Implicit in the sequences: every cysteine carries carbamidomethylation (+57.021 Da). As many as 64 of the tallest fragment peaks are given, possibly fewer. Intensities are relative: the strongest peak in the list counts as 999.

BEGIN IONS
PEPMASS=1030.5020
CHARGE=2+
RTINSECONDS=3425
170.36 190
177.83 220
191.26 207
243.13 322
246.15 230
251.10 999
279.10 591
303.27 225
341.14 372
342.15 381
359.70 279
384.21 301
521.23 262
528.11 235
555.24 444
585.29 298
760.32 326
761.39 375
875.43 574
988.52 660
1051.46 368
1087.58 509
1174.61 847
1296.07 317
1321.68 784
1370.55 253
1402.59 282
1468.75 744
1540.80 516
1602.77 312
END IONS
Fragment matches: 243.13 = int(IE) | 246.15 = y2 | 251.10 = a2 | 279.10 = b2 | 521.23 = b4 | 761.39 = y6 | 875.43 = y7 | 988.52 = y8 | 1087.58 = y9 | 1174.61 = y10 | 1321.68 = y11 | 1468.75 = y12
Suggested sequence: DYIEAFFSVINWTEVAR
How sure: confident
Runners-up: none close
Precursor error: -7.6 ppm; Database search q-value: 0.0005; Precursor neutral mass: 2058.989 Da; Cleavage: one end was not made by the enzyme; Stretches of unproven order: D1-Y2, I3-E4, W12-V15, A16-R17

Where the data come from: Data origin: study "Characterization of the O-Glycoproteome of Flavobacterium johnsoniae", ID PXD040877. This sample is of Flavobacterium johnsoniae UW101 origin. Recorded for this sample: strain: UW101; material: soluble fraction; extract: SDS-PAGE gel bands, trypsin digest. Proteins were proteolysed with trypsin. Source instrument: Orbitrap Fusion Lumos.